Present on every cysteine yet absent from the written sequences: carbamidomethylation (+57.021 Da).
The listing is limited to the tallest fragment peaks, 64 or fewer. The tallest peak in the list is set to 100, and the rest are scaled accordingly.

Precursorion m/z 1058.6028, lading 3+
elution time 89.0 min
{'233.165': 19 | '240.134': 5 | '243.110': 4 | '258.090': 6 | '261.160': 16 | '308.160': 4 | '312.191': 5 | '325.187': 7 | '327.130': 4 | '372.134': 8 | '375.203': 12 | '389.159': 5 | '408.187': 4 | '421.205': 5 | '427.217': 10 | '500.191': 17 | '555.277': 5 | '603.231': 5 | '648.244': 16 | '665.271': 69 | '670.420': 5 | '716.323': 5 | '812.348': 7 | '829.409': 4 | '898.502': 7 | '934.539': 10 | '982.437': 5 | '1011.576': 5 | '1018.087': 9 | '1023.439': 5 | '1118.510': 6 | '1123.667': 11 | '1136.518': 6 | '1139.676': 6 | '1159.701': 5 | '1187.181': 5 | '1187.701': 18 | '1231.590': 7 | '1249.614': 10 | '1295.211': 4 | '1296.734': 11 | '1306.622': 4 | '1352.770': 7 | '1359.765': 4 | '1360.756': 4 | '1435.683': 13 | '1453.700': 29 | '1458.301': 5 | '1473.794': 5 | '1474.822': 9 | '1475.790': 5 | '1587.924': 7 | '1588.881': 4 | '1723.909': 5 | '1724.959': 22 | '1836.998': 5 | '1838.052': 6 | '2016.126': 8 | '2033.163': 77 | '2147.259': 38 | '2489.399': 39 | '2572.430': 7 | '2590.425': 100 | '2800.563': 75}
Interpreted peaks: y6 at 670.42, y8 +NN at 898.50, y9 +I at 1011.58, y10 +K at 1139.68, y12 +GY at 1359.77, y13 +N at 1473.79, y16 +LHL at 1837.00, y18 +PV at 2033.16, y22^2+ at 1187.18, y24^2+ +TD at 1295.21, b2 +FL at 261.16, b3 +N at 375.20, y18-NH3 at 2016.13, y24-NH3 at 2572.43, a2 at 233.17, int. PIT at 312.19, int. LNP at 325.19, int. PITD at 427.22, y12 isotope at 1360.76
Match: FLNPITDGAVLPVLHLNGYKINNPTILAR [highly likely, 90%]
Modifications: none; Chemical formula: C147H237N39O39; Monoisotopic mass: 3172.7761 Da; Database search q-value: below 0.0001; Observed mass: 3172.787 Da

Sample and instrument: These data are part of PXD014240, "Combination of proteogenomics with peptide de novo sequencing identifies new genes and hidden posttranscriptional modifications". Sample species: Sordaria macrospora. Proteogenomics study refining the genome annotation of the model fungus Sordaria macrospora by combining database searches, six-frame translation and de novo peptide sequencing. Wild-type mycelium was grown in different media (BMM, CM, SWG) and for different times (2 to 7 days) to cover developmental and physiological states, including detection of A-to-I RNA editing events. Enzymatic digestion was performed using trypsin.